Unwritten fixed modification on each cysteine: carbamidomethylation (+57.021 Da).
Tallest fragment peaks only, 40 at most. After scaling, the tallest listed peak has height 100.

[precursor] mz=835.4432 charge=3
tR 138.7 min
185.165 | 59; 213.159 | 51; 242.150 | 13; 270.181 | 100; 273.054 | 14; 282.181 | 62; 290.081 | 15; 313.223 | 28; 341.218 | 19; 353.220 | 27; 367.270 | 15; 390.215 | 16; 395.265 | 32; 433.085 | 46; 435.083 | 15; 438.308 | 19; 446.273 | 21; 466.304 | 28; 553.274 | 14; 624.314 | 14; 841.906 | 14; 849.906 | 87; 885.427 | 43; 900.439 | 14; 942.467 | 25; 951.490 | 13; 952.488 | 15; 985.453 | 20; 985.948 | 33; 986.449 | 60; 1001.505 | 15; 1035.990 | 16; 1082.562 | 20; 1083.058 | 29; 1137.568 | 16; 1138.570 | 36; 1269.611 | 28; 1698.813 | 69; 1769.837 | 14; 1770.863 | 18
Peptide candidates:
1. VLGAPALLAPGQFMHTLYAYGWK (confidence 0.99)
PTMs: none | Chemical formula: C121H178N28O28S | Calculated mass: 2503.3086 Da | Mass error: -0.3 ppm | Matched intensity: 69% | Backbone bonds with an ion: 11 of 22 | Neutral mass: 2503.308 Da | Cleavage: one end was not made by the enzyme
Assignments:
185.165 | 59 = a2; 213.159 | 51 = b2; 242.150 | 13 = LGA internal; 270.181 | 100 = b3; 273.054 | 14 = n/a; 282.181 | 62 = PAL internal; 290.081 | 15 = n/a; 313.223 | 28 = a4; 341.218 | 19 = b4; 353.220 | 27 = APAL internal; 367.270 | 15 = n/a; 390.215 | 16 = y3; 395.265 | 32 = PALL internal; 433.085 | 46 = n/a; 435.083 | 15 = n/a; 438.308 | 19 = n/a; 446.273 | 21 = n/a; 466.304 | 28 = PALLA internal; 553.274 | 14 = y4; 624.314 | 14 = y5; 841.906 | 14 = n/a; 849.906 | 87 = y14 2+; 885.427 | 43 = y15 2+; 900.439 | 14 = n/a; 942.467 | 25 = n/a; 951.490 | 13 = n/a; 952.488 | 15 = n/a; 985.453 | 20 = n/a; 985.948 | 33 = n/a; 986.449 | 60 = n/a; 1001.505 | 15 = y8; 1035.990 | 16 = n/a; 1082.562 | 20 = y19 2+; 1083.058 | 29 = y19 2+ isotope; 1137.568 | 16 = y21-H2O 2+; 1138.570 | 36 = y9; 1269.611 | 28 = y10; 1698.813 | 69 = y14; 1769.837 | 14 = y15; 1770.863 | 18 = n/a

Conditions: Source species: Nematostella vectensis. Peptides were generated by digestion with trypsin. For these measurements the instrument was Q Exactive and fragmentation was done by HCD.